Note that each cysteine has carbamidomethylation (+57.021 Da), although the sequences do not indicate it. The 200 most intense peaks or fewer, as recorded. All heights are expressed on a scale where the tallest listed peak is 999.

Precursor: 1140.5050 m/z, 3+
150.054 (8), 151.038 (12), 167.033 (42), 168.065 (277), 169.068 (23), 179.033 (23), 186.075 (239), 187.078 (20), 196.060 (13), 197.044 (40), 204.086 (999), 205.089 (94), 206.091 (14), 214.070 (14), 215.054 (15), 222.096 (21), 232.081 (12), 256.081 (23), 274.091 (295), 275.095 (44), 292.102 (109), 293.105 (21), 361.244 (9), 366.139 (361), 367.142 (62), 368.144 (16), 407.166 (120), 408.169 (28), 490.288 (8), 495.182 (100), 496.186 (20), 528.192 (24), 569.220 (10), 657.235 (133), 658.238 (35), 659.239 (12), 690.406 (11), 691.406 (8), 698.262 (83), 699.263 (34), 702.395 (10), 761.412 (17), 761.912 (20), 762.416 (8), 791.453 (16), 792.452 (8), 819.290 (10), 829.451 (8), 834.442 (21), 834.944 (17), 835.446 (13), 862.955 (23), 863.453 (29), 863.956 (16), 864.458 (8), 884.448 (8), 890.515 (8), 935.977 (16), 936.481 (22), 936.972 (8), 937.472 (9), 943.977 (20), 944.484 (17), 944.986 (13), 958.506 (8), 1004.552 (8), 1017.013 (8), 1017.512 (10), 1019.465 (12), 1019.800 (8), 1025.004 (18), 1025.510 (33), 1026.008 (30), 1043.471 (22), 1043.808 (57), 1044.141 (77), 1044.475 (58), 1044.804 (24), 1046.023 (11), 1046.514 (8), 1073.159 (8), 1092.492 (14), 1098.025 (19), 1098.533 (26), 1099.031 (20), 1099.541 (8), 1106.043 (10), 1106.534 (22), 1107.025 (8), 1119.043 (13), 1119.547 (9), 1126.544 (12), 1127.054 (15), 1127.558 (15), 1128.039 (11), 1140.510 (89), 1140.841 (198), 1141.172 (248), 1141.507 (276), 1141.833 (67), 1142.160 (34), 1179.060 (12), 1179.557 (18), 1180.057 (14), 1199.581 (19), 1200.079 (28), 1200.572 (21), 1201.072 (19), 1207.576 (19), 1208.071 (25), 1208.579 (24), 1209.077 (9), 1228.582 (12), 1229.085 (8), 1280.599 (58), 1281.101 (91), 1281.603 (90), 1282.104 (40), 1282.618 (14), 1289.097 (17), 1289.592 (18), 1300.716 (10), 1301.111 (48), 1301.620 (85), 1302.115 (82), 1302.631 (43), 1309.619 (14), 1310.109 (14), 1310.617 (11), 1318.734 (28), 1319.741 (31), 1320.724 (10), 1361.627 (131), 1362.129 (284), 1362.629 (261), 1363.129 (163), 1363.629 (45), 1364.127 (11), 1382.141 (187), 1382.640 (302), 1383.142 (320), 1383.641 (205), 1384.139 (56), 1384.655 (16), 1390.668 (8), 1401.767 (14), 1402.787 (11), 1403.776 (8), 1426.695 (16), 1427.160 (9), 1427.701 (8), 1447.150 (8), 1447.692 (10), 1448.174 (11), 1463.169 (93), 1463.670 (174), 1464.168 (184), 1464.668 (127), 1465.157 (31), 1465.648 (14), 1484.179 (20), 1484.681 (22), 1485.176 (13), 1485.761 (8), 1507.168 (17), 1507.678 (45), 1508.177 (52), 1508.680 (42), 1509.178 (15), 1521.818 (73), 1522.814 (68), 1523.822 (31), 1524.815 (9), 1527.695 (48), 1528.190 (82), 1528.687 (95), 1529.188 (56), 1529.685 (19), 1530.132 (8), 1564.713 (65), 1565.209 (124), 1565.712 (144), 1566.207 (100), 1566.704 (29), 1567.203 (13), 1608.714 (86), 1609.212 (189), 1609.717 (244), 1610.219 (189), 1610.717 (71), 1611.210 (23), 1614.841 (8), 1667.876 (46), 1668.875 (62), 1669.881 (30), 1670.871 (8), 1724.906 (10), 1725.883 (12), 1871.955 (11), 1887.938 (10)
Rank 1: KWN(HexNAc5Hex4Fuc1NeuAc1)VTSLETLK (confidence 90%)
Monoisotopic mass: 3418.4907 Da
Precursor error: +0.7 ppm
Intensity explained: 39%
Cleavages seen: 2 of 10
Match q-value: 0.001
Taxon: Homo sapiens
Stretches of unproven order: K1-V4, S6-K11
Assigned peaks: 690.406 y6, 791.453 y7, 168.065 oxonium HexNAc-2H2O, 186.075 oxonium HexNAc-H2O, 204.086 oxonium HexNAc, 274.091 oxonium NeuAc-H2O, 292.102 oxonium NeuAc, 366.139 oxonium HexHexNAc, 528.192 oxonium Hex2HexNAc, 657.235 oxonium HexHexNAcNeuAc, 761.412 Y1 2+, 834.442 Y1+Fuc 2+, 862.955 Y2 2+, 935.977 Y2+Fuc 2+, 943.977 Y3 2+, 1025.004 Y4 2+, 1106.043 Y5 2+, 1318.734 Y0, 1521.818 Y1, 1667.876 Y1+Fuc, 1140.510 precursor 3+, 169.068 oxonium HexNAc-2H2O isotope, 187.078 oxonium HexNAc-H2O isotope, 205.089 oxonium HexNAc isotope, 206.091 oxonium HexNAc 2nd isotope, 275.095 oxonium NeuAc-H2O isotope, 293.105 oxonium NeuAc isotope, 367.142 oxonium HexHexNAc isotope, 368.144 oxonium HexHexNAc 2nd isotope, 658.238 oxonium HexHexNAcNeuAc isotope, 659.239 oxonium HexHexNAcNeuAc 2nd isotope, 691.406 y6 isotope, 761.912 Y1 2+ isotope, 762.416 Y1 2+ 2nd isotope, 792.452 y7 isotope, 834.944 Y1+Fuc 2+ isotope, 835.446 Y1+Fuc 2+ 2nd isotope, 863.453 Y2 2+ isotope, 863.956 Y2 2+ 2nd isotope, 864.458 Y2 2+ 3rd isotope, 936.481 Y2+Fuc 2+ isotope, 944.484 Y3 2+ isotope, 944.986 Y3 2+ 2nd isotope, 1025.510 Y4 2+ isotope, 1026.008 Y4 2+ 2nd isotope, 1140.841 precursor 3+ isotope, 1141.172 precursor 3+ 2nd isotope, 1141.507 precursor 3+ 3rd isotope, 1319.741 Y0 isotope, 1522.814 Y1 isotope, 1523.822 Y1 2nd isotope, 1524.815 Y1 3rd isotope, 1668.875 Y1+Fuc isotope, 1669.881 Y1+Fuc 2nd isotope, 1670.871 Y1+Fuc 3rd isotope

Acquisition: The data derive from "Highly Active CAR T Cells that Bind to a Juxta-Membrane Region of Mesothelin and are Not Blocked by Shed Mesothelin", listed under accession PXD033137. In terms of species, the sample is from Homo sapiens. Recorded for this sample: material: ascites; extract: anti-MSLN affinity-purified shed MSLN, trypsin digest; fraction: fraction 4. Peptides were produced with trypsin as the protease. The mass spectrometer used for acquisition was Orbitrap Fusion.